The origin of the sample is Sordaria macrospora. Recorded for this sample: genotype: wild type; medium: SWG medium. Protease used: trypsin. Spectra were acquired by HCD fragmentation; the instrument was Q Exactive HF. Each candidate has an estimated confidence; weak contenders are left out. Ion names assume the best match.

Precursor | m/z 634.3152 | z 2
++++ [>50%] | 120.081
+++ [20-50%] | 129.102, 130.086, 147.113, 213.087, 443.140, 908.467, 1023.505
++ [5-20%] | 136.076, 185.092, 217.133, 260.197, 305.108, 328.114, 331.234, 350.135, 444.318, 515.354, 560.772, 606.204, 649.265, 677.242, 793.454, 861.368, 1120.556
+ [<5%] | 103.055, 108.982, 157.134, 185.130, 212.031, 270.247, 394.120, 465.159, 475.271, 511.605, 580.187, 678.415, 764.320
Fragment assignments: 147.113 [y1 +K], 260.197 [y2 +L], 331.234 [y3 +A], 444.318 [y4 +L], 515.354 [y5 +A], 678.415 [y6 +Y], 793.454 [y7 +D], 908.467 [y8 +D], 1023.505 [y9 +D], 1120.556 [y10 +P], 560.772 [y10++], 129.102 [y1-H2O], 130.086 [y1-NH3], 217.133 [a2], 157.134 [internal-AL-CO], 185.092 [internal-PD-CO], 185.130 [internal-AL], 213.087 [internal-PD], 328.114 [internal-PDD], 350.135 [internal-DYA], 443.140 [internal-PDDD], 465.159 [internal-DDYA], 606.204 [internal-PDDDY], 677.242 [internal-PDDDYA], 120.081 [imm. F], 136.076 [imm. Y]
Possible identities:
1) FPDDDYALALK: 99%
Matched intensity: 89%
Bonds covered: 10 of 10
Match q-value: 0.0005
Precursor neutral mass: 1266.616 Da